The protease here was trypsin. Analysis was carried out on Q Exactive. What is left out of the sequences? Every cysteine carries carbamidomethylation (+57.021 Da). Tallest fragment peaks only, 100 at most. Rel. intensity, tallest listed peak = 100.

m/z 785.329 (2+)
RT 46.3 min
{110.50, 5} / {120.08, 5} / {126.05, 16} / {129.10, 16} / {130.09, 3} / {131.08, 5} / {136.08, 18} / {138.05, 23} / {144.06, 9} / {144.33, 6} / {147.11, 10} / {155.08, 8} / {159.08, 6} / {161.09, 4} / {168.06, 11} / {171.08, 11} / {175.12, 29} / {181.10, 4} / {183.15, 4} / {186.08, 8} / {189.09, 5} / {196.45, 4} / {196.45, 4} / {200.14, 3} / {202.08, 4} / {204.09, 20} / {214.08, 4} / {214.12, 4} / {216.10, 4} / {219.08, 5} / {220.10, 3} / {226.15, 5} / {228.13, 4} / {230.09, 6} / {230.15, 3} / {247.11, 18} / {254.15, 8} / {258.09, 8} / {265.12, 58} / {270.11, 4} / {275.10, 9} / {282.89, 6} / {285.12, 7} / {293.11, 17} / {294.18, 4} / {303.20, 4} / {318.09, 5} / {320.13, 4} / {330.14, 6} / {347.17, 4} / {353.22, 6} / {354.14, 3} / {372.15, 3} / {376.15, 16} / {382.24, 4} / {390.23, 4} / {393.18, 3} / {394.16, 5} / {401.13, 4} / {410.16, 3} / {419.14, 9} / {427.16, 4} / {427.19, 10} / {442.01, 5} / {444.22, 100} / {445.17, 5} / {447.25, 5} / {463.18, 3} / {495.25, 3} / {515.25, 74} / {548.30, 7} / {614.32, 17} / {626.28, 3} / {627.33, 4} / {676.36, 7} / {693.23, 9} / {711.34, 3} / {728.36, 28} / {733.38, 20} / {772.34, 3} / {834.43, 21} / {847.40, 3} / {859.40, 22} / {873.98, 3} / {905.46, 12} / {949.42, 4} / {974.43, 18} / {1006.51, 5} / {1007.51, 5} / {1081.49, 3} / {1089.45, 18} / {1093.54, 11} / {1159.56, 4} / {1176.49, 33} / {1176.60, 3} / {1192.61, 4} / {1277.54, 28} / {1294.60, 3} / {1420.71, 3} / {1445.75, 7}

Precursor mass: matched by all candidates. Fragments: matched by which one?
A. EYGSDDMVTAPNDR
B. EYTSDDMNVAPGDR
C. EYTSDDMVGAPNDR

B, sequence EYTSDDMNVAPGDR.

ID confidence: 0.99
Fragment ions: 136.08 = imm(Y), 155.08 = PG internal, 161.09 = TS-CO internal, 171.08 = TS-H2O internal, 175.12 = y1, 189.09 = TS internal, 214.12 = NV internal, 265.12 = a2, 270.11 = PGD internal, 275.10 = b2-H2O, 293.11 = b2, 318.09 = SDD internal, 330.14 = y3-NH3, 347.17 = y3, 376.15 = b3-H2O, 394.16 = b3, 419.14 = TSDD internal, 427.19 = y4-NH3, 444.22 = y4, 463.18 = b4-H2O, 515.25 = y5, 614.32 = y6, 693.23 = b6-H2O, 711.34 = y7-NH3, 728.36 = y7, 859.40 = y8, 974.43 = y9, 1089.45 = y10, 1176.49 = y11, 1277.54 = y12
Probable co-eluting peptide: ASSGSAM(ox)ATKPGVVSTATGGATGSGVK (3+), giving 147.11 = y1, 159.08 = b2, 303.20 = y3, 390.23 = y4, 447.25 = y5, 548.30 = y6, 676.36 = y8, 733.38 = y9, 834.43 = y10, 905.46 = y11, 1006.51 = y12, 1093.54 = y13, 1192.61 = y14, 1445.75 = y17